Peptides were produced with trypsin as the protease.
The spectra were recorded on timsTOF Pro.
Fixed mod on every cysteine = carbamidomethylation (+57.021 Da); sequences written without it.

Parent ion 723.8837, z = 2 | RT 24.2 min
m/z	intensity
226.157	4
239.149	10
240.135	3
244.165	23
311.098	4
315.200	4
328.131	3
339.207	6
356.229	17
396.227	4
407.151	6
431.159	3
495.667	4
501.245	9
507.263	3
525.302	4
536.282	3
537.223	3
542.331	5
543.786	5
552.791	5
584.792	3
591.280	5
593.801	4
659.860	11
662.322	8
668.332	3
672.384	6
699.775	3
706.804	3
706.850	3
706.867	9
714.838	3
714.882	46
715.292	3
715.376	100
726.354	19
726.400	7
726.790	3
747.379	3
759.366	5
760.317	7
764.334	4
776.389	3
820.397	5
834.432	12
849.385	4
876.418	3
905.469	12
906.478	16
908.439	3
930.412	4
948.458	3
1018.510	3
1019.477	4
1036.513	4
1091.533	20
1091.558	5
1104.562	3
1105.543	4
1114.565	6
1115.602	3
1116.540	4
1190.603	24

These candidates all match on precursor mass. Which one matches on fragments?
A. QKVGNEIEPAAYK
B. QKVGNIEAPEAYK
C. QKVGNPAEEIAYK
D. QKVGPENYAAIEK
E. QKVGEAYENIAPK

Candidate E: QKVGEAYENIAPK. For the b and y ions, the match counts are 4 for A, 4 for B, 4 for C, 4 for D and 11 for E.

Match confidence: 99%
Fragment matches: 715.376 precursor-NH3^2+ | 714.882 precursor-H2O^2+ | 1190.603 y11 | 244.165 y2 | 1091.533 y10 | 356.229 b3 | 905.469 y8 | 834.432 y7 | 659.860 y12^2+ | 239.149 b2-H2O | 339.207 b3-NH3 | 542.331 y5 | 759.366 b7-NH3 | 315.200 y3 | 226.157 y2-H2O | 396.227 b4-NH3 | 1019.477 b9 | 525.302 y5-NH3 | 240.135 b2-NH3 | 776.389 b7